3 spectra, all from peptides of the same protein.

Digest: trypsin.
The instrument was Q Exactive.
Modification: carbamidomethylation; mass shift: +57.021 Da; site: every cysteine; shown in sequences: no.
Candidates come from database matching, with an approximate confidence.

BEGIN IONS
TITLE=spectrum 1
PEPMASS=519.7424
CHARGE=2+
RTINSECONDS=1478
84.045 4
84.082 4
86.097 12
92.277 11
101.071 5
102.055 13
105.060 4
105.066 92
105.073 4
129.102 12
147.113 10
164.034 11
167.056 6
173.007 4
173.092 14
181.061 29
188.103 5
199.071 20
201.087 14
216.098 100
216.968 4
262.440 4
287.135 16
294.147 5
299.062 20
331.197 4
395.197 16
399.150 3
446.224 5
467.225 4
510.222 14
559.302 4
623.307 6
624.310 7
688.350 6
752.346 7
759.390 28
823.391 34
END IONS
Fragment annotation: y(1) +K (147.113), y(2) +M(ox) (294.147), y(3) +T (395.197), y(4) +D (510.222), y(5) +I (623.307), y(6) +E (752.346), y(7) +A (823.391), b(2) +SQ (216.098), b(3) +A (287.135), y(1)-H2O (129.102), y(3)-CH4SO (331.197), y(4)-CH4SO (446.224), y(6)-CH4SO (688.350), y(7)-CH4SO (759.390), y(8)-H2O^2 (467.225), b(2)-NH3 (199.071), b(4)-NH3 (399.150), a(2) (188.103), int(AE-CO) (173.092), int(AE) (201.087), immonium E-H2O (84.045), immonium K-NH3 (84.082), immonium L/I (86.097), immonium Q (101.071), immonium E (102.055)
Likeliest peptide: SQAEIDTM(ox)K
Estimated confidence: confident, 99%

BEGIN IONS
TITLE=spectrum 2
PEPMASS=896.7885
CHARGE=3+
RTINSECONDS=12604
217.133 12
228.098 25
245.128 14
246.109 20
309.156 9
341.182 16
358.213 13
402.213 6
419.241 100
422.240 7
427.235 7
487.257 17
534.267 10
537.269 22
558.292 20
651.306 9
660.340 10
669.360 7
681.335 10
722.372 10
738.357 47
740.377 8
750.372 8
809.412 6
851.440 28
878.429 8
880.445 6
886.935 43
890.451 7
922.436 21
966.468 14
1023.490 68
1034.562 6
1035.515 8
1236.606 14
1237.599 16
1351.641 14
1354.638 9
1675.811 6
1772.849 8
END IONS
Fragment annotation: y(3) +PFR (419.241), y(4) +D (534.267), y(5) +F (681.335), y(6) +G (738.357), y(7) +L (851.440), y(8) +D (966.468), y(9) +G (1023.490), y(12) +GGV (1236.606), y(16) (1675.811), y(17) +P (1772.849), y(17)^2 (886.935), b(3) +SAS (246.109), y(3)-NH3 (402.213), y(17)-NH3^2 (878.429), b(3)-H2O (228.098), b(4)-H2O (341.182), int(PF-CO) (217.133), int(PF) (245.128), int(PPN) (309.156), int(LPF) (358.213), int(PPNL) (422.240), int(PFLE) (487.257), int(PPNLD) (537.269), int(PFLEA) (558.292), y(12) isotope (1237.599)
Likeliest peptide: SASLPFLEAPPNLDGGVGDLGFDPFR
Estimated confidence: probable, 90%

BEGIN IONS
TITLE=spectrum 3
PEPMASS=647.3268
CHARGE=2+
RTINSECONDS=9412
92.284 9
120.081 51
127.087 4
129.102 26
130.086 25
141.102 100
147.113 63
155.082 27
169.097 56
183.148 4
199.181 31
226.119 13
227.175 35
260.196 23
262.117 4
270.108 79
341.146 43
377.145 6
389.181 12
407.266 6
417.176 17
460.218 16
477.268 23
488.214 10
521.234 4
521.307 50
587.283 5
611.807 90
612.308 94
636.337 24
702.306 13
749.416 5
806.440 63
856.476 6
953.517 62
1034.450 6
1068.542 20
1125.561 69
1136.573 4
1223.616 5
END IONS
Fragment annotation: y(1) +K (147.113), y(2) +L (260.196), y(3) +F (407.266), y(5) +GG (521.307), y(6) +D (636.337), y(7) +L (749.416), y(8) +G (806.440), y(9) +F (953.517), y(10) +D (1068.542), y(11) +G (1125.561), y(12)^2 +P (611.807), b(2) +AP (169.097), b(3) +G (226.119), b(4) +D (341.146), b(5) +F (488.214), b(11) (1034.450), y(1)-H2O (129.102), y(1)-NH3 (130.086), a(2) (141.102), a(5) (460.218), int(PG-CO) (127.087), int(PG) (155.082), int(GGF) (262.117), int(PGD) (270.108), int(GDFG) (377.145), int(PGDF) (417.176), int(PGDFGL) (587.283), immonium F (120.081), y(12)^2 isotope (612.308)
Likeliest peptide: APGDFGLDGGFLK
Estimated confidence: confident, 99%

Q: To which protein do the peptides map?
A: Fucoxanthin chl a/c light-harvesting protein (Lhcr4, B8C0K3, Thalassiosira pseudonana).

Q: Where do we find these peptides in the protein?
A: SASLPFLEAPPNLDGGVGDLGFDPFR (34-59), APGDFGLDGGFLK (149-161), SQAEIDTMK (164-172).

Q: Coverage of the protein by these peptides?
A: The covered part amounts to 48 of 203 residues (24%).